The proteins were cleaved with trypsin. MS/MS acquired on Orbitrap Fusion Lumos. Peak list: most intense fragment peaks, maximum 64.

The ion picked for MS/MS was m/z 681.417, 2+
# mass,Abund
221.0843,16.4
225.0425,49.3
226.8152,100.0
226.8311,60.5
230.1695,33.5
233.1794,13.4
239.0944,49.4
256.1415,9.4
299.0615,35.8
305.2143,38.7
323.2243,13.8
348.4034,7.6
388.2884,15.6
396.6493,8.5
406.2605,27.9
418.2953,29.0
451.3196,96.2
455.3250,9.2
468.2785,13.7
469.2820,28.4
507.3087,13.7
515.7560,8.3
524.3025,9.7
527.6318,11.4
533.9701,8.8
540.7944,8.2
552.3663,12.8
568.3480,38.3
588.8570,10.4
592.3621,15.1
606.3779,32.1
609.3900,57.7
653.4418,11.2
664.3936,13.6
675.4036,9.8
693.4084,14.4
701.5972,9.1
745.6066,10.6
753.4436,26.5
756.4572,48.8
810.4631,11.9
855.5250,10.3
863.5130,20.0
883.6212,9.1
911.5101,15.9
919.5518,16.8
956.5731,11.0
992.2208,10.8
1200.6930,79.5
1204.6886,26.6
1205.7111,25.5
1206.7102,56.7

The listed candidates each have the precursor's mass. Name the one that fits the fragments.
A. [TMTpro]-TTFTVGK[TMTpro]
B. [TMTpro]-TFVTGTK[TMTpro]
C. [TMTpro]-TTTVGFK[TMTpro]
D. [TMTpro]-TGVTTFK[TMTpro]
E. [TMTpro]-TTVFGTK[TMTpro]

Candidate E, [TMTpro]-TTVFGTK[TMTpro]. Matched b and y ions by option: 6 for A, 8 for B, 6 for C, 4 for D and 12 for E.

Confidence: near certain
Peaks accounted for: 451.32 is y1 +K[TMTpro]; 552.37 is y2 +T; 609.39 is y3 +G; 756.46 is y4 +F; 855.53 is y5 +V; 956.57 is y6 +T; 406.26 is b1 +[TMTpro]-T; 507.31 is b2 +T; 606.38 is b3 +V; 753.44 is b4 +F; 810.46 is b5 +G; 911.51 is b6 +T; 592.36 is y3-NH3; 305.21 is whole tag